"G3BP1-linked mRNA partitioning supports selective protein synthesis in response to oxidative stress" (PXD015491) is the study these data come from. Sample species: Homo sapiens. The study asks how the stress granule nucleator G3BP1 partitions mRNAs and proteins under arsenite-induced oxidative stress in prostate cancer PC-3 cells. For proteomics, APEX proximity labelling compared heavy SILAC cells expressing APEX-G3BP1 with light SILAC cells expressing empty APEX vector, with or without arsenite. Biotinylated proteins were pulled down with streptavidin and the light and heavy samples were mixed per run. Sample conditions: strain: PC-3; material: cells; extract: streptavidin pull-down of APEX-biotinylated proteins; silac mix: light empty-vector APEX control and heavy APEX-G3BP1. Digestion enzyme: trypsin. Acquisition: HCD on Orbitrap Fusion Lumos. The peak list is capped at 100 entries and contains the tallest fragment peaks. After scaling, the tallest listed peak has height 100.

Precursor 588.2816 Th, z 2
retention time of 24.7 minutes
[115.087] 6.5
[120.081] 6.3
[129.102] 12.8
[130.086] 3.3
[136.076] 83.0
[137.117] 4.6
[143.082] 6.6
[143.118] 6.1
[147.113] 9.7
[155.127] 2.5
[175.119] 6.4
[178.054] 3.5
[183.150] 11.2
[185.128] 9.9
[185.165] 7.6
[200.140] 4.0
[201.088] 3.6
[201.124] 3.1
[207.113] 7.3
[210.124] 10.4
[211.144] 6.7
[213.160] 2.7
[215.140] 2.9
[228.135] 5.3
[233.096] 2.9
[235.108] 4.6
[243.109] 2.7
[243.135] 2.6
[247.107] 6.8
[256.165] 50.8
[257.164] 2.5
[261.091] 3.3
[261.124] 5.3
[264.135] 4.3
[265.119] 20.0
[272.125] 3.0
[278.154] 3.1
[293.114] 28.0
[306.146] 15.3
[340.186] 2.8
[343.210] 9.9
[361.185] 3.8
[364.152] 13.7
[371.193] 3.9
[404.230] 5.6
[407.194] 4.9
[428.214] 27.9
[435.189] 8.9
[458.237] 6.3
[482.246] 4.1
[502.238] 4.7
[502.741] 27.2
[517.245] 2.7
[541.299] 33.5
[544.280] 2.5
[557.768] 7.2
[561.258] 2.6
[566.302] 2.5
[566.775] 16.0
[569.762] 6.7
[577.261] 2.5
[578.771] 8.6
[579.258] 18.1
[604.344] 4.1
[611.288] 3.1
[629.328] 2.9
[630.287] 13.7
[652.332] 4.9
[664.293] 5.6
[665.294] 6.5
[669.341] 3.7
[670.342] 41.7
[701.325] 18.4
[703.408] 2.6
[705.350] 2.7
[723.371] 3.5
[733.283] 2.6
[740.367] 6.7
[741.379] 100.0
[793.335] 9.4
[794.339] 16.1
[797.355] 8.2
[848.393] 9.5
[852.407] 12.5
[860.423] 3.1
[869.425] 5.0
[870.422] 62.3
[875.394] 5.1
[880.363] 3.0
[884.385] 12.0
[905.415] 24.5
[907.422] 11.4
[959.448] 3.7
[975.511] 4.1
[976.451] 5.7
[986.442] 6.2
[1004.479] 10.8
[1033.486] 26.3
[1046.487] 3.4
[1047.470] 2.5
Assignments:
185.13  y1 +R(+10)
256.17  y2 +A
371.19  y3 +D
428.21  y4 +G
541.30  y5 +L
670.34  y6 +E
741.38  y7 +A
870.42  y8 +E
1033.49  y9 +Y
517.25  y9²⁺
143.08  b2 +AA
306.15  b3 +Y
435.19  b4 +E
652.33  y6-H2O
723.37  y7-H2O
852.41  y8-H2O
115.09  a2
278.15  a3
407.19  a4
201.09  int(EA)
207.11  int(AY-CO)
215.14  int(EL-CO)
235.11  int(AY)
243.14  int(EL)
265.12  int(YE-CO)
293.11  int(YE)
364.15  int(AYE)
136.08  Imm-Y
Assignment: AAYEAELGDAR(+10) (prob. 99%)
Molecular formula: C43[13C]6H76N10[15N]4O19
Mass error: -0.6 ppm
Bond coverage: 9 of 10
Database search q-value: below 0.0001
Species: Homo sapiens
Observed mass: 1174.549 Da
Order not shown by the fragments: none